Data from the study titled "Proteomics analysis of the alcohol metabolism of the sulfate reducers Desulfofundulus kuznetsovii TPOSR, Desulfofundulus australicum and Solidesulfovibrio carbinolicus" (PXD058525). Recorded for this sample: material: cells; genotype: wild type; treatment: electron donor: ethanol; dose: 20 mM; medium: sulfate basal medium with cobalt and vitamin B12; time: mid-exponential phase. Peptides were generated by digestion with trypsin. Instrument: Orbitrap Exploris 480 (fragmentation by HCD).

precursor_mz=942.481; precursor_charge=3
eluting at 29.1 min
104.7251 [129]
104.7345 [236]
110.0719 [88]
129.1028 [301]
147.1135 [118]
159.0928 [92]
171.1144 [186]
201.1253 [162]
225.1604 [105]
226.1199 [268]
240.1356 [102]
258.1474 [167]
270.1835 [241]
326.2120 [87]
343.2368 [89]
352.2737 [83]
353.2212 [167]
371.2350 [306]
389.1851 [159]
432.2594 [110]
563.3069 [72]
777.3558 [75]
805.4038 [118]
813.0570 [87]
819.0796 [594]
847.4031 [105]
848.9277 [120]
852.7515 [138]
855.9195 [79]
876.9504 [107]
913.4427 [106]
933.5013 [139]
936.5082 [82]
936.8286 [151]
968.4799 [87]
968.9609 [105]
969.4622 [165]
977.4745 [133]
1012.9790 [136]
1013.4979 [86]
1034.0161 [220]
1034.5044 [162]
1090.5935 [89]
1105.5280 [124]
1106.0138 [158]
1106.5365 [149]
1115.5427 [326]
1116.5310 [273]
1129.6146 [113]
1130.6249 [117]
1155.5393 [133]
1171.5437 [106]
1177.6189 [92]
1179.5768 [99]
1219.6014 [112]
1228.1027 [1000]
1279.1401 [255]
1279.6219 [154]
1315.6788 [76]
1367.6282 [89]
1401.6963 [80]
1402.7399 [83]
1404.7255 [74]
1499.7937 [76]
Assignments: 147.1135 -> y1, 432.2594 -> y3, 563.3069 -> y4, 805.4038 -> y6, 1090.5935 -> y9, 1177.6189 -> y10, 1401.6963 -> y12, 855.9195 -> y15^2, 913.4427 -> y16^2, 977.4745 -> y17^2, 1034.0161 -> y18^2, 1115.5427 -> y19^2, 1179.5768 -> y20^2, 1228.1027 -> y21^2, 852.7515 -> y22^3, 171.1144 -> b2, 270.1835 -> b3, 371.2350 -> b4, 129.1028 -> y1-18, 847.4031 -> y15-17^2, 968.4799 -> y17-18^2, 968.9609 -> y17-17^2, 1106.5365 -> y19-18^2, 1219.6014 -> y21-17^2, 353.2212 -> b4-18, 343.2368 -> a4, 201.1253 -> int. VT, 226.1199 -> int. PQ, 240.1356 -> int. GVT-18, 258.1474 -> int. GVT, 389.1851 -> int. PQY, 110.0719 -> imm H, 159.0928 -> imm W, 969.4622 -> y17-17^2 13C
Match: LGVTPQYIQDTAHSHSATLNQMWVK
How sure: 99%
Modified residues: none; Molecular formula: C125H193N35O38S; Intensity explained: 58%; Backbone bonds with an ion: 16 of 24; Order taken from the database: L1-G2, T11-H13, S14-H15, A17-L19, N20-Q21, W23-V24